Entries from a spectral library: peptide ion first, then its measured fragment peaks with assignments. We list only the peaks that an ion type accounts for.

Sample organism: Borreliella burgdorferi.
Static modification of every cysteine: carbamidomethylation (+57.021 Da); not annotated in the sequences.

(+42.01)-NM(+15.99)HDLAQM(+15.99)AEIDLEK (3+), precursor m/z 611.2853
102.055	14	E immonium
110.071	45	H immonium
129.102	100	y1-H2O
130.086	40	y1-NH3
147.113	65	y1
258.145	34	y2-H2O
276.156	32	y2
366.178	32	HDL internal
389.240	34	y3
437.216	22	HDLA internal
504.267	29	y4
617.352	33	y5
746.394	48	y6
764.870	26	y13++
817.432	81	y7
900.469	19	y8-CH4SO
964.466	21	y8
Confidence in the match: 90%